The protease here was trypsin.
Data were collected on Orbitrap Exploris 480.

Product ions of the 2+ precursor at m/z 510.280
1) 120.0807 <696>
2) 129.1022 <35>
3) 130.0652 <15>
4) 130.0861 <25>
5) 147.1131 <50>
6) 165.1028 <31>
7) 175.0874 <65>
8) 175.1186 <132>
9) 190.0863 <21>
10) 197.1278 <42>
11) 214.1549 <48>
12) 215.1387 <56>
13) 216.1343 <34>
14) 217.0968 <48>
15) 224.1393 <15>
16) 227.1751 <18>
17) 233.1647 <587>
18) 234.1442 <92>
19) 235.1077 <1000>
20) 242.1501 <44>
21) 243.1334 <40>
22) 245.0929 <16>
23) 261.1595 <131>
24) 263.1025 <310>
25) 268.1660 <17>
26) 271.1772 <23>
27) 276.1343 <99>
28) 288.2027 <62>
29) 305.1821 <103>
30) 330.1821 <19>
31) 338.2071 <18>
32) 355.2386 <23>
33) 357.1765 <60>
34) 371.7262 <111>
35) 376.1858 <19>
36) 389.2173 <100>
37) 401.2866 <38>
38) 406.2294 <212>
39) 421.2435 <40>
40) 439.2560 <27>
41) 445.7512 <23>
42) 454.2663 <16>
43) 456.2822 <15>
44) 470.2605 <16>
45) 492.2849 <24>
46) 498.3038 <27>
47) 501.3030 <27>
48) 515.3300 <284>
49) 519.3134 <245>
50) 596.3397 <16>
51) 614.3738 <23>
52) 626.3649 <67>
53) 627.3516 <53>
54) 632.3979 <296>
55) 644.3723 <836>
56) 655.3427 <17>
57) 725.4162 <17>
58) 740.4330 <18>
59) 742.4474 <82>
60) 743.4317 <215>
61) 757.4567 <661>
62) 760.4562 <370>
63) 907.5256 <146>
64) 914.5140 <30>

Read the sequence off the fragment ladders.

The uncharged mass of the precursor at m/z 510.280 (2+) is 1018.545 Da.

The y series goes from the C-terminus, and its starting value is water plus a proton (19.018):
y1 175.1186: +156.1008 = R
y2 288.2027: +113.0841 = L/I
y3 401.2866: +113.0839 = L/I
y4 515.3300: +114.0434 = N
y5 644.3723: +129.0423 = E
y6 757.4567: +113.0844 = L/I
From the end of the y ladder to the whole peptide (MH+): 262.10 = maybe D + F, or M + M; order not shown

b fragments, read from the N-terminus, starting with one proton (1.007):
b2 263.1025: +262.0952 = maybe D + F, or M + M; order not shown
b3 376.1858: +113.0833 = L/I

Partial sequence: <gap 262.0952>LENLLR. L stands for leucine or isoleucine, which have the same mass.

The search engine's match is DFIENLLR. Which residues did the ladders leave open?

262.0952: DF, 262.095 by calculation
Peptide mass: 1018.545 Da (calculated).

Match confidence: 99%
Annotation: 120.0807 is imm(F), 175.1186 is y_1+, 215.1387 is int. IE-CO, 227.1751 is int. LL, 233.1647 is int. FI-CO, 235.1077 is a_2+, 243.1334 is int. IE, 245.0929 is b_2-H2O+, 261.1595 is int. FI, 263.1025 is b_2+, 271.1772 is y_2-NH3+, 288.2027 is y_2+, 357.1765 is int. IEN, 376.1858 is b_3+, 401.2866 is y_3+, 470.2605 is int. IENL, 498.3038 is y_4-NH3+, 515.3300 is y_4+, 626.3649 is y_5-H2O+, 627.3516 is y_5-NH3+, 644.3723 is y_5+, 740.4330 is y_6-NH3+, 757.4567 is y_6+